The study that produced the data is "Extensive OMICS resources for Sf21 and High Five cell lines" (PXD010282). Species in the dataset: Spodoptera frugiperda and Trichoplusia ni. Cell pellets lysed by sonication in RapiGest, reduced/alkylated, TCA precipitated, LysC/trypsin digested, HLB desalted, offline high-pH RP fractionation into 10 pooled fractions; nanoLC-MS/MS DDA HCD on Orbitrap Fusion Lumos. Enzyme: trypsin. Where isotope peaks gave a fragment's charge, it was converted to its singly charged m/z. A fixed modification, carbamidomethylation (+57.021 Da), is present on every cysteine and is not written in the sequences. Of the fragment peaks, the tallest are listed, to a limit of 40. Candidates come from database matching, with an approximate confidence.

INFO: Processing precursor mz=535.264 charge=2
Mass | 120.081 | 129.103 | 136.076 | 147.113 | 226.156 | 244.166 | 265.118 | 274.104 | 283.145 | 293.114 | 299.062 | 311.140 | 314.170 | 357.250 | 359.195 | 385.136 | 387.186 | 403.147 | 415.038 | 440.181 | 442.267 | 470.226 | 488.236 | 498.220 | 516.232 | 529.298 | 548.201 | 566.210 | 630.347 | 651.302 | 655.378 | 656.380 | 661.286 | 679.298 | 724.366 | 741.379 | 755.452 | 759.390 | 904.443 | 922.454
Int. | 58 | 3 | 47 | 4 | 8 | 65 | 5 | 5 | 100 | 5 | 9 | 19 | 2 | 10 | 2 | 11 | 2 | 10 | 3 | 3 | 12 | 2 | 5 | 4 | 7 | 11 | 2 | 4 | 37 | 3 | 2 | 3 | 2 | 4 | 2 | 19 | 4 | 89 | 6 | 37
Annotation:
147.113	y1 +K
244.166	y2 +P
357.250	y3 +I
529.298	y5 +GD
630.347	y6 +T
759.390	y7 +E
922.454	y8 +Y
311.140	b2 +FY
440.181	b3 +E
129.103	y1-H2O
226.156	y2-H2O
741.379	y7-H2O
904.443	y8-H2O
283.145	a2
265.118	int YE-CO
274.104	int TGD
293.114	int YE
387.186	int TGDI
403.147	int ETGD
120.081	imm. F
136.076	imm. Y
Proposed peptide: FYETGDIPK
Est. probability: 99%
Close rivals: none in contention
Modifications: none | Elemental formula: C50H72N10O16 | Calculated monoisotopic mass: 1068.5128 Da | Matched intensity: 86% | Cleavages seen: 7 of 8 | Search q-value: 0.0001 | Neutral mass: 1068.513 Da | Stretches of unproven order: G5-D6